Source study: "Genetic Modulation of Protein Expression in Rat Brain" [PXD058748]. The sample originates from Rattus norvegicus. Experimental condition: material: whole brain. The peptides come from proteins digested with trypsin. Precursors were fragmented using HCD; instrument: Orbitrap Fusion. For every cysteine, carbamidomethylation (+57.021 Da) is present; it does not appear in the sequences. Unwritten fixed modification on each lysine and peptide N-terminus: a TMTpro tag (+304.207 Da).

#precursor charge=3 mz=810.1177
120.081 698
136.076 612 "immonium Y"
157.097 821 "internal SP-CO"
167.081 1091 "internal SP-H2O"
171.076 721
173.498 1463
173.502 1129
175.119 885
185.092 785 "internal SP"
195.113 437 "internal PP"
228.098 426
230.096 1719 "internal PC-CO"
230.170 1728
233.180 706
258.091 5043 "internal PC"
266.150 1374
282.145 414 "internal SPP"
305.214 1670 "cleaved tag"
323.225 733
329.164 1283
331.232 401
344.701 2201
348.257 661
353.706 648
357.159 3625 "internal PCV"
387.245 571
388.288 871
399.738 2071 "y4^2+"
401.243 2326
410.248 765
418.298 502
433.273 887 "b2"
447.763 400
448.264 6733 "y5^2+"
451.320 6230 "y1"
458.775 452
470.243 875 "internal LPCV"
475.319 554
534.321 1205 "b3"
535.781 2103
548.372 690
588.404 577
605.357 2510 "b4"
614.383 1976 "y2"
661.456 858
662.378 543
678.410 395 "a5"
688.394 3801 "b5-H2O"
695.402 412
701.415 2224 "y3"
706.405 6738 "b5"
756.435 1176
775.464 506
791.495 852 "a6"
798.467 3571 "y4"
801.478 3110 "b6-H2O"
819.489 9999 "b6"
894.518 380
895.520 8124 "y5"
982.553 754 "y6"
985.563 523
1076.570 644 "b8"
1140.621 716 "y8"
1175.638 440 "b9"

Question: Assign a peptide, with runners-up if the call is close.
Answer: GATATLPCVLGTSPPSYK
Est. probability: 99%

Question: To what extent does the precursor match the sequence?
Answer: Calculated m/z: 810.1182; error: -0.7 ppm.

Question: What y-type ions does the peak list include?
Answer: y1, y2, y3, y4, y5, y6 and y8.

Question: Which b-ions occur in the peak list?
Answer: b2, b3, b4, b5, b6, b8 and b9.